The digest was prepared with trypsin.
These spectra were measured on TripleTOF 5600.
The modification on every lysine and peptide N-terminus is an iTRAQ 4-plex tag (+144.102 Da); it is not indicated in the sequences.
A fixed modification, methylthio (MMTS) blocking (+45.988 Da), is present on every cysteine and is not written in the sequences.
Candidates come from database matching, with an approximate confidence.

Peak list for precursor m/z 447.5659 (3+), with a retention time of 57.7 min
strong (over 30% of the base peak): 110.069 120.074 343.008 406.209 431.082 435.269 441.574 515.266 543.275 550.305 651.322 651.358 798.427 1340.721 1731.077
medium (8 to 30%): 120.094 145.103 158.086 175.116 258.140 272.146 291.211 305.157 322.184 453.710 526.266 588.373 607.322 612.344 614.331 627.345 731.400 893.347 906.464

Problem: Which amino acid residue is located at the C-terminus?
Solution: Arginine, written R.

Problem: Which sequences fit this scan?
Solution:
  FNHFTDLFR	0.99

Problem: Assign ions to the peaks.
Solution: 110.07: immonium H, 175.12: y1, 272.15: b3^2, 305.16: y2-17, 322.18: y2, 435.27: y3, 453.71: b6^2, 543.28: b3, 550.31: y4, 651.36: y5, 798.43: y6

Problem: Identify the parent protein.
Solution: Transmembrane protein, putative (DUF247) (At1g67150, Q6E287), residues 203 to 211; number of other genes with the same peptide: 9.